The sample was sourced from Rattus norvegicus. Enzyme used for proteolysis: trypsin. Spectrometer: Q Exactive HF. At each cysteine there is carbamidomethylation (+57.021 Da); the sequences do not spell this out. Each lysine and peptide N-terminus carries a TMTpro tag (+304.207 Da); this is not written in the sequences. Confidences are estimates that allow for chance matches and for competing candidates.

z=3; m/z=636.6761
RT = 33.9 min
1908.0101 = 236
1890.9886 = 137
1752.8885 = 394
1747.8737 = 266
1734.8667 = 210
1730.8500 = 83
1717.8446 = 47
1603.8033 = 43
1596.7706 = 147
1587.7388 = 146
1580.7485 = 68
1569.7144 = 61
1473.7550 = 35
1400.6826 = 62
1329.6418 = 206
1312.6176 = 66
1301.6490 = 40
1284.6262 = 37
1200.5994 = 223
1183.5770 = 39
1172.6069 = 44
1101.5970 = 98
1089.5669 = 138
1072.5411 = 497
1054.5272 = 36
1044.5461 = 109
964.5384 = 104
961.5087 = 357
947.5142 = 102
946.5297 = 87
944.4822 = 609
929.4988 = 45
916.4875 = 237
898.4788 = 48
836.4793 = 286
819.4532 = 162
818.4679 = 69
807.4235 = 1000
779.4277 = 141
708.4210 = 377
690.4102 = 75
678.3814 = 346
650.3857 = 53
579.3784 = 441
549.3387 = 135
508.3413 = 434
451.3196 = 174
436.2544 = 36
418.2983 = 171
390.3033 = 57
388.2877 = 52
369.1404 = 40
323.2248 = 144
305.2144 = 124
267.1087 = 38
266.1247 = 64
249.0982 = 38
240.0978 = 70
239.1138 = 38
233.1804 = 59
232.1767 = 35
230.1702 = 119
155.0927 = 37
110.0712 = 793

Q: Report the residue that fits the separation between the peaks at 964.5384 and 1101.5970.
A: Here the gap is 137.0586, a match for histidine (H) with its residue mass of 137.0589.

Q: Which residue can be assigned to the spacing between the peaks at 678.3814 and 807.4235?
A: gap=129.0421; residue=glutamate (E); residue mass=129.0426

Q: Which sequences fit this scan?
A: IMEEHQQEAGK
Confidence in the match: high, 99%

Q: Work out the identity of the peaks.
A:
mz,ion
110.0712,imm. H
239.1138,internal EH-CO
249.0982,internal EH-H2O
266.1247,internal HQ
267.1087,internal EH
305.2144,tag ion
390.3033,a1
418.2983,b1
451.3196,y1
508.3413,y2
549.3387,b2
579.3784,y3
650.3857,a3
678.3814,b3
690.4102,y4-H2O
708.4210,y4
779.4277,a4
807.4235,b4
818.4679,y5-H2O
819.4532,y5-NH3
836.4793,y5
916.4875,a5
944.4822,b5
946.5297,y6-H2O
947.5142,y6-NH3
964.5384,y6
1044.5461,a6
1054.5272,b6-H2O
1072.5411,b6
1101.5970,y7
1172.6069,a7
1183.5770,b7-NH3
1200.5994,b7
1301.6490,a8
1312.6176,b8-NH3
1329.6418,b8
1400.6826,b9
1908.0101,precursor

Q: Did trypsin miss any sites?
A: Missed cleavages: none.

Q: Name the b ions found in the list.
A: b1, b2, b3, b4, b5, b6, b7, b8 and b9.

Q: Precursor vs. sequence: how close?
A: Calculated m/z 636.6762 implies an error of -0.2 ppm.